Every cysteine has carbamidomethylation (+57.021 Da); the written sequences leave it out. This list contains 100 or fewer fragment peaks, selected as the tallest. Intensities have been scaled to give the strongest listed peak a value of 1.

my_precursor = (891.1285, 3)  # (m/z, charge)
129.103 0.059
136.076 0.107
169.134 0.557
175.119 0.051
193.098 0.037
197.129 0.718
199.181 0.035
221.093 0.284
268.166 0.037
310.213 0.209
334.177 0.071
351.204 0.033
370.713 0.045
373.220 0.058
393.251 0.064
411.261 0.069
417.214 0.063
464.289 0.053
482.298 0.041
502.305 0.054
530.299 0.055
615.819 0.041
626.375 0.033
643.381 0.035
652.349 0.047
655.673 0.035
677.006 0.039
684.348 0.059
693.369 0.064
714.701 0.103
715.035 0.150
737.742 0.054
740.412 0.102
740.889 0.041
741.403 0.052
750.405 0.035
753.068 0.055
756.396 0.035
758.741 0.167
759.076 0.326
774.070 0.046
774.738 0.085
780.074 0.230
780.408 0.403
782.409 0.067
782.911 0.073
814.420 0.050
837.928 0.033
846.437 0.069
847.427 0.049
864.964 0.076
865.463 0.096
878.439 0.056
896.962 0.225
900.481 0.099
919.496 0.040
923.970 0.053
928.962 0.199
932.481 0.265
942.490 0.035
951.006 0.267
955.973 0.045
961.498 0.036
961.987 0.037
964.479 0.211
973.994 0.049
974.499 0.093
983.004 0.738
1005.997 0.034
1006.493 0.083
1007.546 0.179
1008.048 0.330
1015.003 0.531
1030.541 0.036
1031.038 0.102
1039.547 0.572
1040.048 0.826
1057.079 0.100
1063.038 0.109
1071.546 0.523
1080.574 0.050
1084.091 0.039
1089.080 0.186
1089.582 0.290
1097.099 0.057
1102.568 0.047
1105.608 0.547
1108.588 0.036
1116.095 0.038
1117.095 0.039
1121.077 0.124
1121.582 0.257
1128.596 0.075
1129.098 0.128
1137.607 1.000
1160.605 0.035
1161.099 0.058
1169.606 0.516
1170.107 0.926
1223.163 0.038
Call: YGIPVITATQM(+15.99)LHTM(+15.99)IENPRPTR, probability 99%
Modifications: oxidation on M11 and oxidation on M15
Monoisotopic mass: 2670.3622 Da
Intensity explained: 63%
Observed mass: 2670.364 Da
Order not fixed by the main ion series: Y1-G2, Q10-M11, T14-E17, P19-R20, P21-T22
Peak labels: 136.076 [imm Y], 175.119 [y1], 193.098 [a2], 221.093 [b2], 268.166 [internal-GIP], 310.213 [internal-IPV], 334.177 [b3], 370.713 [y6++], 373.220 [y3], 411.261 [internal-PVIT], 482.298 [internal-PVITA], 502.305 [a5], 530.299 [b5], 615.819 [y10++], 626.375 [y5], 643.381 [b6], 652.349 [y11-CH4SO++], 684.348 [y11++], 740.412 [y6], 740.889 [y12++], 741.403 [y12++ M+1], 780.074 [y20+++], 780.408 [y20+++ M+1], 846.437 [y14-CH4SO++], 878.439 [y14++], 896.962 [y15-CH4SO++], 928.962 [y15++], 932.481 [y16-CH4SO++], 955.973 [y16-NH3++], 964.479 [y16++], 983.004 [y17-CH4SO++], 1005.997 [y17-H2O++], 1006.493 [y17-NH3++], 1015.003 [y17++], 1039.547 [y18-CH4SO++], 1040.048 [y18-CH4SO++ M+1], 1063.038 [b19-H2O++], 1071.546 [y18++], 1089.080 [y19-CH4SO++], 1089.582 [y19-CH4SO++ M+1], 1121.077 [y19++], 1121.582 [y19++ M+1], 1137.607 [y20-CH4SO++], 1160.605 [y20-H2O++], 1161.099 [y20-NH3++], 1169.606 [y20++], 1170.107 [y20++ M+1]

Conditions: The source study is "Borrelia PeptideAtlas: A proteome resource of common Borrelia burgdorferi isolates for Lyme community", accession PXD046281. The sample material stems from Borreliella burgdorferi.